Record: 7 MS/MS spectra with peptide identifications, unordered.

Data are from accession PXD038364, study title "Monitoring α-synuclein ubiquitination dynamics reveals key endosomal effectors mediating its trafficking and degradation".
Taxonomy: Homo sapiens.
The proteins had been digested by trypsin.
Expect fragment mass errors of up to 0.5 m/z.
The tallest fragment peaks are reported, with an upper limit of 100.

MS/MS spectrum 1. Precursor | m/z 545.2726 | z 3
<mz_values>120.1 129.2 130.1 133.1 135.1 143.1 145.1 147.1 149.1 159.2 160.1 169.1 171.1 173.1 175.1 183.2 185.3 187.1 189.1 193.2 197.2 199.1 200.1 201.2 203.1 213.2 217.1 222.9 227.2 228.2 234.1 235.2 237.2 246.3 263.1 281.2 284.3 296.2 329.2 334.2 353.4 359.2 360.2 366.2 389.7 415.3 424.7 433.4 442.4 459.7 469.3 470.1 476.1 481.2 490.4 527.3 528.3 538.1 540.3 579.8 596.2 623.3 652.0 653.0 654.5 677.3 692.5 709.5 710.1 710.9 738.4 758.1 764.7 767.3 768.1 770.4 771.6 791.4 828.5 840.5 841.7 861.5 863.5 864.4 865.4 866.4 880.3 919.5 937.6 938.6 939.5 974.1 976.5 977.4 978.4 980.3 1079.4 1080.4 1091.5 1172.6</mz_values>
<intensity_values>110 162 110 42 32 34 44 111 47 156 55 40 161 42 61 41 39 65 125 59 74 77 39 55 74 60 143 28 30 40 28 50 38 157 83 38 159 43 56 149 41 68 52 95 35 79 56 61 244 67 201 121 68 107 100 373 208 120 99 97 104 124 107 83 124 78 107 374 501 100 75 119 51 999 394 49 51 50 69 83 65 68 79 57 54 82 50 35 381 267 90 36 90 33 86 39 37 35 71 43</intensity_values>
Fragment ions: 147.1 [y1 +K], 246.3 [y2 +V], 442.4 [y4 +PV], 654.5 [y6 +VL], 840.5 [y7 +W], 937.6 [y8 +P], 469.3 [y8++], 538.1 [y9++ +H], 652.0 [y10++ +C[+125.0477]], 709.5 [y11++ +D], 767.3 [y12++ +D], 217.1 [b2 +TD], 980.3 [b7], 1079.4 [b8 +V], 540.3 [b8++], 129.2 [y1-H2O], 228.2 [y2-H2O], 758.1 [y12-H2O++], 199.1 [b2-H2O], 189.1 [a2], 159.2 [imm(W)], 938.6 [y8 isotope]
Assignment: TDDC[+125.0477]HPWVLPVVK
Posterior probability: 90%
Close rivals: nothing close
Taxon: Homo sapiens

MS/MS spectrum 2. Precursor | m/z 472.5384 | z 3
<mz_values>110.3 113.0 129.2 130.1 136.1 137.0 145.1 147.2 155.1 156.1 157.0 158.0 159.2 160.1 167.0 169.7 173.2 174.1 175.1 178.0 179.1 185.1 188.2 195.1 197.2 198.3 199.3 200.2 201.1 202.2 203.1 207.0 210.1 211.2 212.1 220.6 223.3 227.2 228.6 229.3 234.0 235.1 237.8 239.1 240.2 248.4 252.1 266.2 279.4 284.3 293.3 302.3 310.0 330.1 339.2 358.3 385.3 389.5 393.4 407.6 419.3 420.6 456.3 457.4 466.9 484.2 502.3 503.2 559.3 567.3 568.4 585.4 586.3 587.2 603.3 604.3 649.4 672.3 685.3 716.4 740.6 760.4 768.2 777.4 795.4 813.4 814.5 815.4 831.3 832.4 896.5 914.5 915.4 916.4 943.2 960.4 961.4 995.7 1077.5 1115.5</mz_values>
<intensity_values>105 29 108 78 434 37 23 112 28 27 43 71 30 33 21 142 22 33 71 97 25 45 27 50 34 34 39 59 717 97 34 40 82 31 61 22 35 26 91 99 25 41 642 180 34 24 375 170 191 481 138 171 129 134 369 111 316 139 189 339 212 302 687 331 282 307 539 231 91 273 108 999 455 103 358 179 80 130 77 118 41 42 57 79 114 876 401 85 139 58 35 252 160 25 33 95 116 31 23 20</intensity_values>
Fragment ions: 147.2 [y1 +K], 284.3 [y2 +H], 385.3 [y3 +T], 456.3 [y4 +A], 585.4 [y5 +E], 813.4 [y6 +C[+125.0477]], 407.6 [y6++], 914.5 [y7 +T], 1077.5 [y8 +Y], 252.1 [b2 +HN], 339.2 [b3 +S], 502.3 [b4 +Y], 603.3 [b5 +T], 302.3 [b5++], 831.3 [b6 +C[+125.0477]], 960.4 [b7 +E], 129.2 [y1-H2O], 266.2 [y2-H2O], 795.4 [y6-H2O], 896.5 [y7-H2O], 235.1 [b2-NH3], 484.2 [b4-H2O], 1115.5 [b9-NH3], 293.3 [y5++ or b5-H2O++], 466.9 [precursor-H2O+++], 136.1 [imm(Y)], 503.2 [b4 isotope], 586.3 [y5 isotope], 604.3 [b5 isotope], 814.5 [y6 isotope], 832.4 [b6 isotope], 915.4 [y7 isotope]
Assignment: HNSYTC[+125.0477]EATHK
Posterior probability: 90%
Close rivals: nothing close

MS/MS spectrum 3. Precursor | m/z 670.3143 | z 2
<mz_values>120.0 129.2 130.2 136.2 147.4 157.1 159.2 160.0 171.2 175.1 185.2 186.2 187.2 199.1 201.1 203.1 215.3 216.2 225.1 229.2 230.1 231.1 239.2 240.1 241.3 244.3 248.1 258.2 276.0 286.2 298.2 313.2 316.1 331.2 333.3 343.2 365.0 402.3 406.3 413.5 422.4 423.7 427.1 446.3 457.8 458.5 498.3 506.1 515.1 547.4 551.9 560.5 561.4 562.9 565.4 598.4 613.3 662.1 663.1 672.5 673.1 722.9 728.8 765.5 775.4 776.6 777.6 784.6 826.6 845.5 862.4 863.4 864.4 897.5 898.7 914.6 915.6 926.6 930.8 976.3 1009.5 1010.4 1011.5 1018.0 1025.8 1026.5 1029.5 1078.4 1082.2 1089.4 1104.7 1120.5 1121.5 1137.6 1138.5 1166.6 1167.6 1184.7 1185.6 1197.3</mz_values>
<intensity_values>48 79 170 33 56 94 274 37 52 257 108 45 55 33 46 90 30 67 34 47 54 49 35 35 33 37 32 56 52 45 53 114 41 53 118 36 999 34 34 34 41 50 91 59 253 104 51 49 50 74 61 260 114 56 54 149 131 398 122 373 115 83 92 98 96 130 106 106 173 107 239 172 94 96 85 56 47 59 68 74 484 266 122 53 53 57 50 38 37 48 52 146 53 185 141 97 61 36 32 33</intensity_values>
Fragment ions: 147.4 [y1 +K], 333.3 [y3 +GE], 446.3 [y4 +L], 775.4 [y6 +C[+125.0477]T], 862.4 [y7 +S], 1009.5 [y8 +F], 1137.6 [y9 +Q], 203.1 [b2 +TT], 331.2 [b3 +Q], 565.4 [b5 +FS], 129.2 [y1-H2O], 130.2 [y1-NH3], 258.2 [y2-H2O], 316.1 [y3-NH3], 845.5 [y7-NH3], 1120.5 [y9-NH3], 560.5 [y9-H2O++], 185.2 [b2-H2O], 313.2 [b3-H2O], 175.1 [a2], 120.0 [imm(F)], 1010.4 [y8 isotope], 1121.5 [y9-NH3 isotope], 1138.5 [y9 isotope]
Assignment: TTQFSC[+125.0477]TLGEK
Posterior probability: 90%
Close rivals: nothing close
Taxon: Homo sapiens

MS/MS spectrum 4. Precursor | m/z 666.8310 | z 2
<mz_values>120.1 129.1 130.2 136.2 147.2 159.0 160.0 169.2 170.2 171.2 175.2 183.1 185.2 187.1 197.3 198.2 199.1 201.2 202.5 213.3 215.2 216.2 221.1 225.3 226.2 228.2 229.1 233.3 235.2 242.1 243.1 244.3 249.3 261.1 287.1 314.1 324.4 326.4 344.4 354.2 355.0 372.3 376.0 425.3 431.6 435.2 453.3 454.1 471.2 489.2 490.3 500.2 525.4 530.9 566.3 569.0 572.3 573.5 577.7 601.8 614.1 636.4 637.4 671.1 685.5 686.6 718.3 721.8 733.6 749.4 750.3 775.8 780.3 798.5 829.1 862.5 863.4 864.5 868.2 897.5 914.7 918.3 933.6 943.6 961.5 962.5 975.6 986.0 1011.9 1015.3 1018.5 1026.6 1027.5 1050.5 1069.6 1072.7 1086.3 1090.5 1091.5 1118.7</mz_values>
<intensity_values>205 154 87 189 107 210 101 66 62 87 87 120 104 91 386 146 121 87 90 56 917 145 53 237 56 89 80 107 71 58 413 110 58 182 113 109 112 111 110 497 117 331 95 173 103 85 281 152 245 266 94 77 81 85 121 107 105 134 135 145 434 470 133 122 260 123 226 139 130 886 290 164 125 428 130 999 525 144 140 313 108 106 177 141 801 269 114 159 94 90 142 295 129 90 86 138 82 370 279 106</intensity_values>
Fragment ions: 147.2 [y1 +K], 261.1 [y2 +N], 489.2 [y3 +C[+125.0477]], 636.4 [y4 +M[+15.9949]], 749.4 [y5 +L], 862.5 [y6 +L], 961.5 [y7 +V], 1090.5 [y8 +E], 243.1 [b2 +EL], 372.3 [b3 +E], 471.2 [b4 +V], 129.1 [y1-H2O], 354.2 [b3-H2O], 453.3 [b4-H2O], 566.3 [b5-H2O], 215.2 [a2], 490.3 [y3 isotope], 637.4 [y4 isotope], 750.3 [y5 isotope], 863.4 [y6 isotope], 962.5 [y7 isotope], 1091.5 [y8 isotope]
Assignment: ELEVLLM[+15.9949]C[+125.0477]NK
Posterior probability: 90%
Close rivals: nothing close
Taxon: Homo sapiens

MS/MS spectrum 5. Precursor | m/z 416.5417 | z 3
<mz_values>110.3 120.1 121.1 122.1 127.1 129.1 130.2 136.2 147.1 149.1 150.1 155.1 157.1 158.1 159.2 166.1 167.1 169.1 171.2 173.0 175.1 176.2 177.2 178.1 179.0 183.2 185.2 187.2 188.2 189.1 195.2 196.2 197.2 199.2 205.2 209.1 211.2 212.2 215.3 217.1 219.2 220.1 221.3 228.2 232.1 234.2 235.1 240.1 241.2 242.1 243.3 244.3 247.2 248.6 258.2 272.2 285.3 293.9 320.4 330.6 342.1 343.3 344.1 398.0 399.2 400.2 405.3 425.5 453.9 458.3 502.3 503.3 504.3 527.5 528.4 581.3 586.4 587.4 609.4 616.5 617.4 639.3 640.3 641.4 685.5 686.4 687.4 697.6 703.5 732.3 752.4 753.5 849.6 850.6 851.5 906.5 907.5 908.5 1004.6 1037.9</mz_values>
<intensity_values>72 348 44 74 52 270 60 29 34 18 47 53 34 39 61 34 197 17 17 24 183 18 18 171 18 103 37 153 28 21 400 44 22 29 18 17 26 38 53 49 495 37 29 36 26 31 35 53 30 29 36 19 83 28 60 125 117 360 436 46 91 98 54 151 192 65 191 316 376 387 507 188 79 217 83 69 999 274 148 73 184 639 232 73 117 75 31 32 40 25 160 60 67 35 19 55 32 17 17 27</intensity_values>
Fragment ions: 175.1 [y1 +R], 502.3 [y3 +C[+125.0477]V], 639.3 [y4 +H], 320.4 [y4++], 752.4 [y5 +I], 849.6 [y6 +P], 425.5 [y6++], 906.5 [y7 +G], 453.9 [y7++], 527.5 [y8++ +F], 195.2 [b2 +GH], 342.1 [b3 +F], 399.2 [b4 +G], 609.4 [b6 +PI], 158.1 [y1-NH3], 178.1 [b2-NH3], 167.1 [a2], 120.1 [imm(F)], 400.2 [b4 isotope], 503.3 [y3 isotope], 640.3 [y4 isotope], 753.5 [y5 isotope], 850.6 [y6 isotope], 907.5 [y7 isotope]
Assignment: GHFGPIHC[+125.0477]VR
Posterior probability: 90%
Close rivals: nothing close
Taxon: Homo sapiens

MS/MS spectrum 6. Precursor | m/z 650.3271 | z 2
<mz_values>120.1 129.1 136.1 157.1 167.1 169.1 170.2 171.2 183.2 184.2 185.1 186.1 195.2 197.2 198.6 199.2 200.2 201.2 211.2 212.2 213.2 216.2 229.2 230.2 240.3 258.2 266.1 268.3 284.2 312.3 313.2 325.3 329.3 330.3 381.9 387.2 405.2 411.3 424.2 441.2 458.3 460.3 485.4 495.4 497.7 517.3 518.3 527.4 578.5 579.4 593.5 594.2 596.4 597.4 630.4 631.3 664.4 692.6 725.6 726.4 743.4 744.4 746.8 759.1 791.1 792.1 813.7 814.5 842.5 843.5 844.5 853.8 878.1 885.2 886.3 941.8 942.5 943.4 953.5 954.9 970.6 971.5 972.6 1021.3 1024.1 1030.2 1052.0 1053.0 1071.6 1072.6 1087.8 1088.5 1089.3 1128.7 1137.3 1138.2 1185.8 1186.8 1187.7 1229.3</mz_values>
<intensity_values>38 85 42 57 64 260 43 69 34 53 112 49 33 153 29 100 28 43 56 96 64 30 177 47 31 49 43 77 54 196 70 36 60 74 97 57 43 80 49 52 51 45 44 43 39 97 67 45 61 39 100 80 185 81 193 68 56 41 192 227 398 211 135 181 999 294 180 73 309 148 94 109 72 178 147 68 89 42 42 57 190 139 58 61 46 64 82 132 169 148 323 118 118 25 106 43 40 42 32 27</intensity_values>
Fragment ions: 517.3 [y3 +NC[+125.0477]R], 630.4 [y4 +I], 743.4 [y5 +L], 842.5 [y6 +V], 970.6 [y7 +Q], 1071.6 [y8 +T], 593.5 [y9++ +N], 229.2 [b2 +NN], 330.3 [b3 +T], 458.3 [b4 +Q], 726.4 [y5-NH3], 211.2 [b2-H2O], 212.2 [b2-NH3], 312.3 [b3-H2O], 441.2 [b4-NH3], 201.2 [a2], 631.3 [y4 isotope], 744.4 [y5 isotope], 843.5 [y6 isotope], 971.5 [y7 isotope]
Assignment: NNTQVLINC[+125.0477]R
Posterior probability: 90%
Close rivals: nothing close
Taxon: Homo sapiens

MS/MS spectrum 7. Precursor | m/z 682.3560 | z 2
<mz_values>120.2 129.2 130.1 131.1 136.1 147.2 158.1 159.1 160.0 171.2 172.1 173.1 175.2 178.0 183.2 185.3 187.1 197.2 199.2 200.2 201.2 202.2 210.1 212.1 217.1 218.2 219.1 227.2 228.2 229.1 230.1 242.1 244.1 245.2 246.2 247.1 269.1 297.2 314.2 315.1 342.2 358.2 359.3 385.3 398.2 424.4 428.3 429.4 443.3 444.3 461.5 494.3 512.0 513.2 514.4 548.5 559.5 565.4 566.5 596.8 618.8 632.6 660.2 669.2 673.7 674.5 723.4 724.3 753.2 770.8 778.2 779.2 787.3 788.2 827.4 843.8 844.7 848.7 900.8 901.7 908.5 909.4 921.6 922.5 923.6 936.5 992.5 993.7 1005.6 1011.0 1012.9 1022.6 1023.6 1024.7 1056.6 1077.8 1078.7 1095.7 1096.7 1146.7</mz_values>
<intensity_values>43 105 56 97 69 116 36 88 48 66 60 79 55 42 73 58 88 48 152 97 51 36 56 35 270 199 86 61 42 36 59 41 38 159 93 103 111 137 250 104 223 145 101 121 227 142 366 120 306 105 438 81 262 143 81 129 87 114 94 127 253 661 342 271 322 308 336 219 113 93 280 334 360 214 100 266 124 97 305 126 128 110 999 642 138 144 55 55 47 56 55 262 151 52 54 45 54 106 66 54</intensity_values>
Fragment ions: 147.2 [y1 +K], 218.2 [y2 +A], 428.3 [y4 +PL], 565.4 [y5 +H], 723.4 [y7 +GT], 921.6 [y9 +PT], 461.5 [y9++], 1022.6 [y10 +T], 512.0 [y10++], 342.2 [b2 +C[+125.0477]I], 443.3 [b3 +T], 936.5 [b8], 1146.7 [b10 +PL], 129.2 [y1-H2O], 908.5 [a8], 314.2 [a2 or y3-NH3], 673.7 [precursor-H2O++], 429.4 [y4 isotope], 444.3 [b3 isotope], 922.5 [y9 isotope], 1023.6 [y10 isotope]
Assignment: C[+125.0477]ITPTGTHPLAK
Posterior probability: 90%
Close rivals: nothing close
Taxon: Homo sapiens